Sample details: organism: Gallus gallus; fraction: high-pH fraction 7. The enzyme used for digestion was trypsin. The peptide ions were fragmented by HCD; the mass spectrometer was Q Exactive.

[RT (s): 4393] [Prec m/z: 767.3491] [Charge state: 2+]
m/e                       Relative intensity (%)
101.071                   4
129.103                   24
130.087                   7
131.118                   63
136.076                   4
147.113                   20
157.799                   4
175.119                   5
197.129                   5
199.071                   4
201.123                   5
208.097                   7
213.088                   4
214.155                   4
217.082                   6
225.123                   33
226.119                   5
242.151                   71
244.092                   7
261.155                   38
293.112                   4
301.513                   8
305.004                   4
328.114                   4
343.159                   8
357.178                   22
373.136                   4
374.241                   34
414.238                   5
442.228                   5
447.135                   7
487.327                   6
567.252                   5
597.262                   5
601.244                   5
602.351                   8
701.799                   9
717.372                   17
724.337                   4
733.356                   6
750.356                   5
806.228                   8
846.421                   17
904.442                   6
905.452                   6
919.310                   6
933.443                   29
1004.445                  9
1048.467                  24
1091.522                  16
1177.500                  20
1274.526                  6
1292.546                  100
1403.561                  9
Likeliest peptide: LQDEDSEDDILNK
Reliability: 99%
Chemical formula: C62H100N16O29
Calculated monoisotopic mass: 1532.6842 Da
Error: -0.4 ppm
Share of listed intensity explained: 71%
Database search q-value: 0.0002
Fragment annotation:
101.071: imm. Q
129.103: y1-18
130.087: y1-17
147.113: y1
199.071: internal SE-18
214.155: a2
217.082: internal SE
225.123: b2-17
242.151: b2
244.092: internal QD
261.155: y2
357.178: b3
373.136: internal QDE
374.241: y3
447.135: internal DEDS
487.327: y4
601.244: b5
602.351: y5
701.799: y12-18^2
717.372: y6
846.421: y7
933.443: y8
1048.467: y9
1177.500: y10
1274.526: y11-18
1292.546: y11
1403.561: y12-17